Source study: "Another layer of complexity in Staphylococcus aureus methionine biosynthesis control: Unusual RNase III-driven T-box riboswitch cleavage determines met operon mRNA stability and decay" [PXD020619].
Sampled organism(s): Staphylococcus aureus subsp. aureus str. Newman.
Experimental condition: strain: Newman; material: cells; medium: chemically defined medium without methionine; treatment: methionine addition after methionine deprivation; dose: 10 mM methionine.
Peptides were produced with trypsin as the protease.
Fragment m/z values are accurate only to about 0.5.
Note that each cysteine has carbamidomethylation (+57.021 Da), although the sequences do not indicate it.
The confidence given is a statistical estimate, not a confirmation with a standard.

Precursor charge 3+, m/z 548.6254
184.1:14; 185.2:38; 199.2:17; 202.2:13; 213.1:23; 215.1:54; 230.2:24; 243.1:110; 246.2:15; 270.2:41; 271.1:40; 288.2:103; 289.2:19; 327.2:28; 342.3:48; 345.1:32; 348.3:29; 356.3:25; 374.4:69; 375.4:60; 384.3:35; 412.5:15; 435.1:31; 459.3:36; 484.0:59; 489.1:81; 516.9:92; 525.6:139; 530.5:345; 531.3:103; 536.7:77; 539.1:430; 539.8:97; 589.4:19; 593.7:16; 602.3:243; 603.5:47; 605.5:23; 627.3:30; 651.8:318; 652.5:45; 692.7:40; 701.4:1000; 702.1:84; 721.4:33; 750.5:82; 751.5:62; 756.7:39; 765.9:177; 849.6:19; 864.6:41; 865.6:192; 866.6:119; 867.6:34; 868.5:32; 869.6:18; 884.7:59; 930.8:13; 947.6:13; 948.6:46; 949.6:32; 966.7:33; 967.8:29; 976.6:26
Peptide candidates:
#1 IEVVNGDEVSR(+10.01)PGPR(+10.01) - 99%
PTMs: a heavy SILAC label on R11 and a heavy SILAC label on R15 | Chemical formula: C56[13C]12H114N14[15N]8O24 | Error: +0.1 ppm | Intensity explained: 40% | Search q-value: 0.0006 | Measured neutral mass: 1642.854 Da
Marked peaks: 701.4 is y13++ | 651.8 is y12++ | 602.3 is y5 or y11++ | 765.9 is y14++ | 243.1 is b2 | 516.9 is y9++ | 215.1 is a2 | 342.3 is b3 | 185.2 is y1 | 459.3 is y8++